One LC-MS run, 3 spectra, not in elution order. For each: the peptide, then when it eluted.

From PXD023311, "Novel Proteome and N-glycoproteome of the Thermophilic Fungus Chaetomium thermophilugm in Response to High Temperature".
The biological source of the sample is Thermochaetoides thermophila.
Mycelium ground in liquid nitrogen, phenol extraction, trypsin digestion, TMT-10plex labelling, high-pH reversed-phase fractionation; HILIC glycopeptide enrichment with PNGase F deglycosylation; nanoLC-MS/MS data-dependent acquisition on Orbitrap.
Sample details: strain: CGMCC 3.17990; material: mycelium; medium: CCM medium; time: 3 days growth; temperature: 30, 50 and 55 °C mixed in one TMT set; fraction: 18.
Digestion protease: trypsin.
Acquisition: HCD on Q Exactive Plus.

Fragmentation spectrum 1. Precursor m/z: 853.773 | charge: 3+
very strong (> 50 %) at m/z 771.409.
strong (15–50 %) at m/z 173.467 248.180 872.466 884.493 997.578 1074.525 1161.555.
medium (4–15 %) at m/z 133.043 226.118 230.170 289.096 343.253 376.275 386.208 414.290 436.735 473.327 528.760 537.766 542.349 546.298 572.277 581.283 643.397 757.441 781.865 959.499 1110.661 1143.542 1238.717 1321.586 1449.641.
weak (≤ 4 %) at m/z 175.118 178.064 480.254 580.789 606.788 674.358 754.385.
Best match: (+229.16)-IAQTNDSDSC(+57.02)QIIIPQSQVGR
Confidence: firm
Fragment ions:
175.12 y1
546.30 y5
674.36 y6
771.41 y7
386.21 y7++
884.49 y8
997.58 y9
1110.66 y10
1238.72 y11
343.25 b1
414.29 b2
542.35 b3
643.40 b4
757.44 b5
872.47 b6
959.50 b7
1074.53 b8
1161.56 b9
1321.59 b10
1449.64 b11
754.39 y7-NH3
1143.54 b9-H2O
226.12 int. PQ
289.10 int. C(+57.02)Q
133.04 imm. C(cam)
230.17 tag ion
RT: 20.9 min

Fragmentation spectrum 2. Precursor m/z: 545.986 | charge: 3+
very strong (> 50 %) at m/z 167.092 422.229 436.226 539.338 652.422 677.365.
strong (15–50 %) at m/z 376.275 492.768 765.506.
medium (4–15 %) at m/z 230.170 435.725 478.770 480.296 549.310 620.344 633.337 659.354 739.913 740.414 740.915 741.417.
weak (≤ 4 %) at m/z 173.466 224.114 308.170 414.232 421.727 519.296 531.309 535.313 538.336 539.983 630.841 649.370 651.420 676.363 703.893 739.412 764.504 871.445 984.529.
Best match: (+229.16)-STTTGH(+57.02)LIYK(+229.16)
Confidence: good
Fragment ions:
376.28 y1
539.34 y2
652.42 y3
765.51 y4
480.30 y5++
519.30 b3
620.34 b4
677.37 b5
871.45 b6
436.23 b6++
984.53 b7
492.77 b7++
549.31 b8++
630.84 b9++
659.35 b5-H2O
649.37 a5
539.98 prec-H2O+++
308.17 int. H(+57.02)L
230.17 tag ion
RT: 14.4 min

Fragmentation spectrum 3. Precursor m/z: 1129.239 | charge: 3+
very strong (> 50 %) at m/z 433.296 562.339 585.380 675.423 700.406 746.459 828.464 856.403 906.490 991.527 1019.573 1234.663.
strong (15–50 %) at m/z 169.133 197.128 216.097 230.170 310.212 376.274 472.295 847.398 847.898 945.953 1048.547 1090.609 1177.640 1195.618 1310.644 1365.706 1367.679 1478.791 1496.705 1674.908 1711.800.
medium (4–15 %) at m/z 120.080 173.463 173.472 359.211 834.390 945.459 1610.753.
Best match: (+229.16)-ELLN(+0.98)QYGFDGENTPVIMGSALC(+57.02)ALEGK(+229.16)
Confidence: firm
Fragment ions:
376.27 y1
433.30 y2
562.34 y3
675.42 y4
746.46 y5
906.49 y6
1019.57 y7
1090.61 y8
1177.64 y9
1234.66 y10
1365.71 y11
1478.79 y12
1674.91 y14
359.21 b1
472.30 b2
585.38 b3
700.41 b4
828.46 b5
991.53 b6
1048.55 b7
1195.62 b8
1310.64 b9
1496.71 b11
1610.75 b12
1711.80 b13
169.13 int. PV-CO
197.13 int. PV
216.10 int. NT
310.21 int. PVI
120.08 imm. F
230.17 tag ion
RT: 35.5 min